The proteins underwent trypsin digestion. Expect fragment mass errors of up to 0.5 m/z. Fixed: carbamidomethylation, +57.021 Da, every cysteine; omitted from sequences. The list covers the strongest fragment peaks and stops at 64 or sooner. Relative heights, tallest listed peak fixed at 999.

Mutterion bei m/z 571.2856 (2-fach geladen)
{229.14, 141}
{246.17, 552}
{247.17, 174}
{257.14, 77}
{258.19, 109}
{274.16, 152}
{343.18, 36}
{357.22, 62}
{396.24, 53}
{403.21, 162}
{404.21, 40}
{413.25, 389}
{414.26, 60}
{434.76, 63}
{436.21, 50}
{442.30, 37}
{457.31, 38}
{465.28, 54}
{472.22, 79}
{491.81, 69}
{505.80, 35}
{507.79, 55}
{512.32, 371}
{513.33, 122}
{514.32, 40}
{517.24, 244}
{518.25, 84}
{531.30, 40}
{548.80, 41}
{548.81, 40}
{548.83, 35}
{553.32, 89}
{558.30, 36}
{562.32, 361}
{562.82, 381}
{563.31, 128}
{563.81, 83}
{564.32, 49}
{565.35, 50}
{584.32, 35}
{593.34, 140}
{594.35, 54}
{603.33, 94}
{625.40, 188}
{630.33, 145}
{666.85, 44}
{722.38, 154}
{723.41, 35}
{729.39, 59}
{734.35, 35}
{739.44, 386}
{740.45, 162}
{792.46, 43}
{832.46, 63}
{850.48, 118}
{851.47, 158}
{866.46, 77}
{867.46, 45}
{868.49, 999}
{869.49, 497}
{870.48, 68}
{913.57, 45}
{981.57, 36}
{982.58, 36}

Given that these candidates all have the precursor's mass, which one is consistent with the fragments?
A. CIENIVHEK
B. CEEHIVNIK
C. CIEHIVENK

It's A: CIENIVHEK. b and y ions matched: 14 for A, 2 for B and 6 for C.

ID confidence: 99%
Peaks accounted for: y3 (413.25), y4 (512.32), y5 (625.40), y6 (739.44), y7 (868.49), y7²⁺ (434.76), y8 (981.57), b2 (274.16), b3 (403.21), b4 (517.24), b5 (630.33), b6 (729.39), b7 (866.46), y2-H2O (258.19), y3-NH3 (396.24), y6-NH3 (722.38), y7-H2O (850.48), y7-NH3 (851.47), a2 (246.17), p-H2O²⁺ (562.32), b3 13C (404.21), y3 13C (414.26), y4 13C (513.33), b4 13C (518.25), y6-NH3 13C (723.41), y6 13C (740.45), b7 13C (867.46), y7 13C (869.49)